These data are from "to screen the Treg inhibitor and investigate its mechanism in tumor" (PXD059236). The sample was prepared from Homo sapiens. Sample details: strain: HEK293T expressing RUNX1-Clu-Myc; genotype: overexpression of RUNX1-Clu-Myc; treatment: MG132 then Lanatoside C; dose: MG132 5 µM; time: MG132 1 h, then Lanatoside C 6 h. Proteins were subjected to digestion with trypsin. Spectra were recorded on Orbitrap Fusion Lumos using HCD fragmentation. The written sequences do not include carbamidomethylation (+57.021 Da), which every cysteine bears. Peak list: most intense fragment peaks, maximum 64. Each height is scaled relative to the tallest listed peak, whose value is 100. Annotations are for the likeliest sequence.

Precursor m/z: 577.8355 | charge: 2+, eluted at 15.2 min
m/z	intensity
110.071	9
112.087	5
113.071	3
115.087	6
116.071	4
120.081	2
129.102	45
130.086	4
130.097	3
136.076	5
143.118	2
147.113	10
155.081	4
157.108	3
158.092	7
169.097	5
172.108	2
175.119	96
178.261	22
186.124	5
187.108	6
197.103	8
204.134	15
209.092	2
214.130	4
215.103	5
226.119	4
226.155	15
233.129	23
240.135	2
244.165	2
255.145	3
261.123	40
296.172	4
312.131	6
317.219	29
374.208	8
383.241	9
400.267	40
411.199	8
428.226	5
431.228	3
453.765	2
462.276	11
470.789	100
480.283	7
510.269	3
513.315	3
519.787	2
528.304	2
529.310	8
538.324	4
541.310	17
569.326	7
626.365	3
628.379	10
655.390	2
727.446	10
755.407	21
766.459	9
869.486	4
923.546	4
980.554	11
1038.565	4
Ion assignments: y1 +R = 175.119, y3 +PK = 400.267, y4 +E = 529.310, y5 +V = 628.379, y6 +V = 727.446, y8^2 +GR = 470.789, y9^2 +D = 528.304, b2 +VD = 215.103, b4 +GR = 428.226, b6 +VV = 626.365, b7 +E = 755.407, b9 +PK = 980.554, y1-H2O = 157.108, y1-NH3 = 158.092, y3-NH3 = 383.241, y8-NH3 = 923.546, y8-NH3^2 = 462.276, y9-NH3 = 1038.565, y9-NH3^2 = 519.787, b4-NH3 = 411.199, b5-NH3 = 510.269, b5-H2O^2 = 255.145, a2 = 187.108, prec-NH3^2 = 569.326, internal GR = 214.130, internal PK = 226.155, immonium R-NH3 = 112.087
Possible identities:
  VDGRVVEPKR, 0.99
Theoretical neutral mass: 1153.6568 Da
Mass error: -0.3 ppm
Backbone bonds with an ion: 7 of 9
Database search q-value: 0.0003
Neutral mass: 1153.656 Da
Order not shown by the fragments: G3-R4, P8-K9